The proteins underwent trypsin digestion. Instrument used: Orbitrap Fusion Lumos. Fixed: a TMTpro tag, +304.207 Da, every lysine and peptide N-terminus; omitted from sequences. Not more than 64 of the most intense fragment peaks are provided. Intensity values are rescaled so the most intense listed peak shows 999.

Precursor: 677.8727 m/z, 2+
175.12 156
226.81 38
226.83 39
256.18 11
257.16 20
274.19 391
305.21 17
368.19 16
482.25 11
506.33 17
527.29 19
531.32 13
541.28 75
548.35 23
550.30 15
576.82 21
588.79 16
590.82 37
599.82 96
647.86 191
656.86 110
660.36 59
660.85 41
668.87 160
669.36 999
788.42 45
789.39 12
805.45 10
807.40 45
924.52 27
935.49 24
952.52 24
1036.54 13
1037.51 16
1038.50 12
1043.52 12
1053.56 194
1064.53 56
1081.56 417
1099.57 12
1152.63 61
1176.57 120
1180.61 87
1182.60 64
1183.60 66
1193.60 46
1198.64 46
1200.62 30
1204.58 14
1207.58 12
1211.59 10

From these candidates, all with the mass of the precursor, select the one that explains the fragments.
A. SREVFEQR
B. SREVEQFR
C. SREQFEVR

C: SREQFEVR. Matches among the b and y ions: 6 for A, 6 for B and 11 for C.

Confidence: confident, 99%
Assigned peaks: 669.36 is parent-NH3++, 1081.56 is b6, 274.19 is y2, 1053.56 is a6, 668.87 is parent-H2O++, 175.12 is y1, 541.28 is b6++, 1064.53 is b6-NH3, 807.40 is y6, 788.42 is b4-NH3, 590.82 is b7++, 924.52 is a5, 935.49 is b5-NH3, 952.52 is b5, 548.35 is b2, 257.16 is y2-NH3, 305.21 is intact tag, 550.30 is y4, 531.32 is b2-NH3, 789.39 is y6-H2O, 482.25 is y7++, 256.18 is y2-H2O, 805.45 is b4